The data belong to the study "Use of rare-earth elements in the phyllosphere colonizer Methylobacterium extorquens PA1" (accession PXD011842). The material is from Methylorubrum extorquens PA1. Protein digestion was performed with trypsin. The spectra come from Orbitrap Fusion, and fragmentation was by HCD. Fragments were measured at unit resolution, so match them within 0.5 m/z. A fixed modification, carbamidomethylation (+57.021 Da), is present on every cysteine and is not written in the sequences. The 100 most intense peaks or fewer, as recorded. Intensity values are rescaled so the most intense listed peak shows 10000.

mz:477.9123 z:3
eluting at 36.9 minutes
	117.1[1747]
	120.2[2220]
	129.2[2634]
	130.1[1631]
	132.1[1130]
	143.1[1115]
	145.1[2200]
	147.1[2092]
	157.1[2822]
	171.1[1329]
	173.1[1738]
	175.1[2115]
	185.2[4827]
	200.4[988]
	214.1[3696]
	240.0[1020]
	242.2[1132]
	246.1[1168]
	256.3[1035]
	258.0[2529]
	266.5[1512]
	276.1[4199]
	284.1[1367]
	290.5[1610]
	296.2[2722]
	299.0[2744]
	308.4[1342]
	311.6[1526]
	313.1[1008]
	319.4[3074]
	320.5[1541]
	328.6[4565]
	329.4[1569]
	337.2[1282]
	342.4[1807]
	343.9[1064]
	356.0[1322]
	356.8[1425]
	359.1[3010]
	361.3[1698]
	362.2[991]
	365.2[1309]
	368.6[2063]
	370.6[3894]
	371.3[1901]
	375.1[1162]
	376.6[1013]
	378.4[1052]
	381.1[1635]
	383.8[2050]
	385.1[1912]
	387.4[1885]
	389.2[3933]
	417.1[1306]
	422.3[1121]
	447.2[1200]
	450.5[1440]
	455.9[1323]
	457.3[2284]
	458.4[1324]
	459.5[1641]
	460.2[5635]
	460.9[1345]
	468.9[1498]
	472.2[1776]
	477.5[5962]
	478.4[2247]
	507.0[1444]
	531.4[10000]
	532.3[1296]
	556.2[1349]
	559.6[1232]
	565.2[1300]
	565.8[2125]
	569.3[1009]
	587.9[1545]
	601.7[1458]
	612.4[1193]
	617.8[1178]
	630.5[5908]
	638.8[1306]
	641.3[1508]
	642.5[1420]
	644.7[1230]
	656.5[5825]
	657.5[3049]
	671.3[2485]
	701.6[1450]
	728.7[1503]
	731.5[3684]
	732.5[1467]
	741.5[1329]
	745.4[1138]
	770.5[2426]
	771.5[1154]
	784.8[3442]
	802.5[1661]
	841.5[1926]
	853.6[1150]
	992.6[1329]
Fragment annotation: y1+ +K = 147.1, y2+ +E = 276.1, y3+ +L = 389.2, y4+ +A = 460.2, y5+ +A = 531.4, y6+ +V = 630.5, y7+ +T = 731.5, y9+ +NF = 992.6, b2+ +GS = 145.1, y6-H2O+ = 612.4, b3-H2O+ = 214.1, a2+ = 117.1, imm. F = 120.2, y5+ iso1 = 532.3, y7+ iso1 = 732.5
Candidates:
* GSSAHNFTVAALEK, confident
Monoisotopic mass: 1430.7154 Da; Precursor error: -0.2 ppm; Explained intensity: 25%; Bonds covered: 9 of 13; Measured neutral mass: 1430.715 Da